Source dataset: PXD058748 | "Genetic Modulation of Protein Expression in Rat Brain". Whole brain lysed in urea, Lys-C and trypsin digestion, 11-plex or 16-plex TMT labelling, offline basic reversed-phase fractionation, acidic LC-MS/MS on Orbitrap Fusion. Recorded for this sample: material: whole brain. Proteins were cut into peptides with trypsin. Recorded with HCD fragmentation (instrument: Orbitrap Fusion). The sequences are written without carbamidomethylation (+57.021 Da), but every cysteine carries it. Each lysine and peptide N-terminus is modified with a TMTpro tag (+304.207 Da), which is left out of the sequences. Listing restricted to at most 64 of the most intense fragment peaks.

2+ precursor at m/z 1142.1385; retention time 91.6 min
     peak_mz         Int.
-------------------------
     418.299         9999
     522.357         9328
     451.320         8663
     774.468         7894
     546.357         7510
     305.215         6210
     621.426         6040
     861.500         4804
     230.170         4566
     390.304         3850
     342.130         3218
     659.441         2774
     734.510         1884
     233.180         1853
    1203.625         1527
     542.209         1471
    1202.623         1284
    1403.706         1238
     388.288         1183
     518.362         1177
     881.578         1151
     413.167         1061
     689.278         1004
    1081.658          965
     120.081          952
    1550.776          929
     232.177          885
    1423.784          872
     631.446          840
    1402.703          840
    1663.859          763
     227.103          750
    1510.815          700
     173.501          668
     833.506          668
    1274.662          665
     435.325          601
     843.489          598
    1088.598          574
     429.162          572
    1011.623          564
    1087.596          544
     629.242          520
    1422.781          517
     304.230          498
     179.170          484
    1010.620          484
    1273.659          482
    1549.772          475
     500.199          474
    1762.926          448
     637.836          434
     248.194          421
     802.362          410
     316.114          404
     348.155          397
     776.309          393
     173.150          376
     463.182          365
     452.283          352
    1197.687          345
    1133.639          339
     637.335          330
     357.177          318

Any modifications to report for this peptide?
No.

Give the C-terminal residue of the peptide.
That is lysine (K).

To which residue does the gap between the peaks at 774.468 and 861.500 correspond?
Gap 87.032: serine (S), residue mass 87.032.

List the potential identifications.
LQLDSPEDAEFIVAK (firm, 99%)

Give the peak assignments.
b1: 418.299
y2: 522.357
y1: 451.320
b4: 774.468
b2: 546.357
cleaved tag: 305.215
y3: 621.426
b5: 861.500
a1: 390.304
PED internal: 342.130
b3: 659.441
y4: 734.510
b8 M+1: 1203.625
PEDAE internal: 542.209
b8: 1202.623
b10 M+1: 1403.706
a2: 518.362
y5: 881.578
PEDA internal: 413.167
PEDAEF internal: 689.278
y7: 1081.658
Imm-F: 120.081
y10 M+1: 1423.784
a3: 631.446
b10: 1402.703
PE internal: 227.103
a5: 833.506
b9 M+1: 1274.662
b5-18: 843.489
b7 M+1: 1088.598
DSPE internal: 429.162
y6 M+1: 1011.623
b7: 1087.596
y10: 1422.781
y6: 1010.620
b9: 1273.659
b11: 1549.772
EDA internal: 316.114
AEF internal: 348.155
DAEF internal: 463.182
QLD internal: 357.177

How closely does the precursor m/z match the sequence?
Referenced to the computed m/z of 1142.1400, the error is -1.3 ppm.

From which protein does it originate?
26S proteasome non-ATPase regulatory subunit 3 (Psmd3, A6HIT6), residues 422 to 436.

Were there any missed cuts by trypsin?
No site was missed.